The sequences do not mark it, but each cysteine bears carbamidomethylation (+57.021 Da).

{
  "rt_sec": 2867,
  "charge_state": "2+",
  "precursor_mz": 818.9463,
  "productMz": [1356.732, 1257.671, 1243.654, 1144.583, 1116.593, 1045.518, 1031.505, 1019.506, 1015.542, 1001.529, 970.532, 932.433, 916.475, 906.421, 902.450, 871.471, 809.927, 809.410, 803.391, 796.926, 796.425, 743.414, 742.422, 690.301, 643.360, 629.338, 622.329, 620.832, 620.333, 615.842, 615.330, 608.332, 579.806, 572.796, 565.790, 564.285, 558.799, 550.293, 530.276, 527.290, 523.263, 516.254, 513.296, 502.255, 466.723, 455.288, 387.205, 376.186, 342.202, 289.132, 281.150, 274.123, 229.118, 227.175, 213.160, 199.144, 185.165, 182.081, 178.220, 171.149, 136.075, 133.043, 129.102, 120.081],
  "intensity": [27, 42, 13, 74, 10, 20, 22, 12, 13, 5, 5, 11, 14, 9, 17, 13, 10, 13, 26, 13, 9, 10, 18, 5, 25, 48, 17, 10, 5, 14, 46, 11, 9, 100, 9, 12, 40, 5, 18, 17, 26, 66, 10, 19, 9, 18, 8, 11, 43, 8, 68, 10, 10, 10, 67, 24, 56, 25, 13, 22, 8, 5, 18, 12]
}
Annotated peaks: 182.081 y1 +Y | 281.150 y2 +V | 213.160 b2 +LV | 342.202 b3 +E | 455.288 b4 +L | 743.414 b6 +CK | 871.471 b7 +Q | 1031.505 b8 +C | 516.254 b8++ | 1144.583 b9 +L | 572.796 b9++ | 1257.671 b10 +L | 629.338 b10++ | 1356.732 b11 +V | 564.285 b9-NH3++ | 620.333 b10-H2O++ | 185.165 a2 | 1116.593 a9 | 171.149 int VV-CO | 199.144 int VV | 227.175 int LL | 229.118 int VE | 274.123 int LC | 289.132 int CK | 387.205 int CLL | 530.276 int LCKQ | 133.043 imm C(cam) | 136.075 imm Y
Call: LVELCKQCLLVVY
Match confidence: 99%
Precursor mass error: +3.2 ppm
Intensity explained: 61%
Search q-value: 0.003
Measured neutral mass: 1635.878 Da
Residues the ladder does not order: L1-V2, C5-K6

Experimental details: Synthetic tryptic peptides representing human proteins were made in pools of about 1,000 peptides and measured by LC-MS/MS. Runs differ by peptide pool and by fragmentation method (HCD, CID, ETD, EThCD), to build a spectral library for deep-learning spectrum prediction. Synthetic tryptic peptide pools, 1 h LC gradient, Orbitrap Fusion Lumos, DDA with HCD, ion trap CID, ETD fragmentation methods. The sample: run type: standard; material: synthetic tryptic peptide pool. Ion dissociation was performed by HCD. Origin: chemical peptide synthesis.